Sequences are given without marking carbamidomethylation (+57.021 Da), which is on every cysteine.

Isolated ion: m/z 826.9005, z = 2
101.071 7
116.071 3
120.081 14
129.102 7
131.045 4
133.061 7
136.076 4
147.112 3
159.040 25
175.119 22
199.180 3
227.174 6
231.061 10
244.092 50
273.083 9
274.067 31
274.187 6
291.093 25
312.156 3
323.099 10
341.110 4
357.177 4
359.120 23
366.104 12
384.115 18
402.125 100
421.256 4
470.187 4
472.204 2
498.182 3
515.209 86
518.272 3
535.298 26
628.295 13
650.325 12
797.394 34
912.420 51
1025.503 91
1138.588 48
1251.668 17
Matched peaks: 175.12 y1 +R | 274.19 y2 +V | 421.26 y3 +F | 535.30 y4 +N | 650.33 y5 +D | 797.39 y6 +F | 912.42 y7 +D | 1025.50 y8 +I | 1138.59 y9 +I | 1251.67 y10 +L | 159.04 b1 +(carb)-D | 274.07 b2 +D | 402.13 b3 +Q | 515.21 b4 +L | 628.30 b5 +I | 518.27 y4-NH3 | 384.12 b3-H2O | 498.18 b4-NH3 | 131.05 a1 | 199.18 int(LI-CO) | 227.17 int(LI) | 244.09 int(DQ) | 357.18 int(DQL) | 101.07 imm(Q) | 120.08 imm(F)
Top candidate: (carb)-DDQLIIDFDNFVR
Probability: 0.99
Molecular formula: C73H109N19O25
Error: +1.4 ppm
Matched intensity: 85%
Backbone bonds with an ion: 12 of 12
Protein's organism: Homo sapiens
Measured neutral mass: 1651.786 Da
Order not shown by the fragments: none

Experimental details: The sample was sourced from Homo sapiens. Experimental condition: method: Q Exactive. The fragmentation method was HCD.